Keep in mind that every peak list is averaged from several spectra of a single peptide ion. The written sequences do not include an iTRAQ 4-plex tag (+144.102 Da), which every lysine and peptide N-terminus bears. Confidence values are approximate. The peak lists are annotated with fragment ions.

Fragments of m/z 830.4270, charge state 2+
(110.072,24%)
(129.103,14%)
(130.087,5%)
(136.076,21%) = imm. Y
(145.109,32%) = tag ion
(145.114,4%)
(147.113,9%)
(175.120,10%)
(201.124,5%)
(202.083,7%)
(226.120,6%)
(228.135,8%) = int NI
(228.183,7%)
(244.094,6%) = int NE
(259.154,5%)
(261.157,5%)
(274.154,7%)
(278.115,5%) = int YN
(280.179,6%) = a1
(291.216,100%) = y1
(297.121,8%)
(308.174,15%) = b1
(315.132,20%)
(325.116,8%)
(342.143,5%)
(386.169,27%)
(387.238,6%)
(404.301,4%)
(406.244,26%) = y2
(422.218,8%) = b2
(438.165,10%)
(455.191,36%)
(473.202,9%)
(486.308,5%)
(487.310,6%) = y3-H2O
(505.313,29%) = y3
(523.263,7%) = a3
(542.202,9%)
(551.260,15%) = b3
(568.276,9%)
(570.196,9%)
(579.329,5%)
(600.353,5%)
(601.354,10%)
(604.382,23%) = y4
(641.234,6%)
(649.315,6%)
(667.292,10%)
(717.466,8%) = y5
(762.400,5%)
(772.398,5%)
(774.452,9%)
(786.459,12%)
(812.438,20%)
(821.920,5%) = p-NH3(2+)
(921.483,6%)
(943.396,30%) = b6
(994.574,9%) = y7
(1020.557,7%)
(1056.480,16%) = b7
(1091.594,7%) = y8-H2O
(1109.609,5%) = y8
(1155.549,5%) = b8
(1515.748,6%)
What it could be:
* YNEDYNIVVDK (prob. 99%)
PTMs: only the fixed ones; Share of listed intensity explained: 50%

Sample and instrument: This one is from Plasmodium falciparum. Fragmentation = HCD.